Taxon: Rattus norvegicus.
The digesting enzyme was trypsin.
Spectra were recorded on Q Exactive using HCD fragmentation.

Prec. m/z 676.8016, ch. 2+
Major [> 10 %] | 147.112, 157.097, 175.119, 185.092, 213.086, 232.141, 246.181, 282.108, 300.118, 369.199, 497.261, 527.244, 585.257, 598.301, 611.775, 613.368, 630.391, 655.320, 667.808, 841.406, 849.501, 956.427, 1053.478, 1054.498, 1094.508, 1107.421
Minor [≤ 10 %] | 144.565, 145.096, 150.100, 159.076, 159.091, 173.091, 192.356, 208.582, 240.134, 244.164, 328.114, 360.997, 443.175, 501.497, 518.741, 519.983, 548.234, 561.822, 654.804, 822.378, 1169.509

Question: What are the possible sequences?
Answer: {"SPDPDWGTQHGR": "99%"}

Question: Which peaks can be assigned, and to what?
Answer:
175.119  y1
232.141  y2
369.199  y3
497.261  y4
598.301  y5
655.320  y6
841.406  y7
956.427  y8
1053.478  y9
527.244  y9++
185.092  b2
300.118  b3
518.741  y9-NH3++
282.108  b3-H2O
157.097  a2
667.808  precursor-H2O++
159.076  internal-GT
213.086  internal-PD
328.114  internal-DPD
159.091  immonium W

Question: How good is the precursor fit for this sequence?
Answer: m/z (calc) = 676.8025; error = -1.4 ppm.

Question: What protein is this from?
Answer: Synaptopodin-2 (Synpo2, D4A702), residues 220 to 231.

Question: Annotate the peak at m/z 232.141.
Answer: m/z 232.141 corresponds to y2, i.e. the last 2 residues (GR), charge 1+.